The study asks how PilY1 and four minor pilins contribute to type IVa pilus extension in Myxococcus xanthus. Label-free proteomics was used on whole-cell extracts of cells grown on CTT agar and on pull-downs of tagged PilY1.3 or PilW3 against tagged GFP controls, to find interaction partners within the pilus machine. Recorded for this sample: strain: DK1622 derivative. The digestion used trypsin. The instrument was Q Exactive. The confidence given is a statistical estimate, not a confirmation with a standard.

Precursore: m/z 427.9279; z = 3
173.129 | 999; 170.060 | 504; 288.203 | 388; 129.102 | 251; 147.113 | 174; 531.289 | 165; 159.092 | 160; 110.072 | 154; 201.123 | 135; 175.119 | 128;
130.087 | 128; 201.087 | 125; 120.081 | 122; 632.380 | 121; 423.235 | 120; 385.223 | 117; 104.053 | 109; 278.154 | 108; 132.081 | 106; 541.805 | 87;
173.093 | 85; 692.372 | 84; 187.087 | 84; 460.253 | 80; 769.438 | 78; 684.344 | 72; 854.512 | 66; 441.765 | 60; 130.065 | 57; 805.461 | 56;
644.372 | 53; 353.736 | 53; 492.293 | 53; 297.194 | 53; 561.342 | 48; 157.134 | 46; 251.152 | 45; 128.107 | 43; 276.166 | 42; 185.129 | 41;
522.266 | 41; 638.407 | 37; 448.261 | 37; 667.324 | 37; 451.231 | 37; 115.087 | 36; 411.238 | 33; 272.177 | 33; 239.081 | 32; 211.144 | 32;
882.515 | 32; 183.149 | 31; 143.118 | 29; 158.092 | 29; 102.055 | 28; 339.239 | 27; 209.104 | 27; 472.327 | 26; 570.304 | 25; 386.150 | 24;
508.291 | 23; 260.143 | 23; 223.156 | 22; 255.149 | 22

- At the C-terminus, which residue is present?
  Arginine, symbol R.

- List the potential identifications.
  WLKPLLAGDIR
How sure: 0.99

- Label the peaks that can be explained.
  158.092 (y1-NH3), 159.092 (immonium W), 175.119 (y1), 272.177 (a2), 288.203 (y2), 339.239 (int. LKP), 385.223 (y3-H2O), 411.238 (b3-NH3), 460.253 (y4), 508.291 (b4-NH3), 531.289 (y5), 638.407 (b5), 644.372 (y6), 854.512 (y8)
Probable second peptide in the scan: SLAELHALGIMK (3+), giving 147.113 (y1), 201.123 (b2), 278.154 (y2), 448.261 (y4), 561.342 (y5), 632.380 (y6), 769.438 (y7)